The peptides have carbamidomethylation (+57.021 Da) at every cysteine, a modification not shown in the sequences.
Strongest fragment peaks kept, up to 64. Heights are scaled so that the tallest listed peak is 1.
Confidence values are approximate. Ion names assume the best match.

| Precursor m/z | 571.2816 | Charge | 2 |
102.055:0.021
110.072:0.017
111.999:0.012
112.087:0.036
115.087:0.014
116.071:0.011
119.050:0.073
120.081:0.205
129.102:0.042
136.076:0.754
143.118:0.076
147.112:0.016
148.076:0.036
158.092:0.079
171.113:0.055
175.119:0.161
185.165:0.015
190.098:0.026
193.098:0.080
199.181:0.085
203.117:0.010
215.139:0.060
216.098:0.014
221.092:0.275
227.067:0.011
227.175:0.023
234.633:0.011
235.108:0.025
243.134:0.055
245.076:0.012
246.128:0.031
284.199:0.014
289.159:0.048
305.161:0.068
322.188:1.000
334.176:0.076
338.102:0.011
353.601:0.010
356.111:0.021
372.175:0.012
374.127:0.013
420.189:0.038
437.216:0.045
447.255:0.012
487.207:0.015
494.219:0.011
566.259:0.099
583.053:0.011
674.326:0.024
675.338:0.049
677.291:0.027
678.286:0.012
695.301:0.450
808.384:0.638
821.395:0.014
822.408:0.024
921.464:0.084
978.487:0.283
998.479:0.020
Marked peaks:
* 175.12 = y1
* 322.19 = y2
* 437.22 = y3
* 566.26 = y4
* 695.30 = y5
* 808.38 = y6
* 921.46 = y7
* 978.49 = y8
* 221.09 = b2
* 334.18 = b3
* 158.09 = y1-NH3
* 305.16 = y2-NH3
* 420.19 = y3-NH3
* 677.29 = y5-H2O
* 193.10 = a2
* 143.12 = internal-GI-CO
* 171.11 = internal-GI
* 199.18 = internal-II-CO
* 215.14 = internal-IE-CO
* 227.07 = internal-ED-H2O
* 227.18 = internal-II
* 243.13 = internal-IE
* 245.08 = internal-ED
* 284.20 = internal-GII
* 372.18 = internal-IEE
* 487.21 = internal-IEED
* 102.06 = E immonium
* 112.09 = R-NH3 immonium
* 120.08 = F immonium
* 136.08 = Y immonium
Peptide matches:
* YGIIEEDFR, confident
Molecular formula: C52H76N12O17; Protein: M18 family aminopeptidase (TPE_1815, S6A8R5); Location: 233-241; Order taken from the database: none

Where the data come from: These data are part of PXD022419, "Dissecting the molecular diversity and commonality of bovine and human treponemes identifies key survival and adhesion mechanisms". Digestion was done with trypsin. The data come from Q Exactive.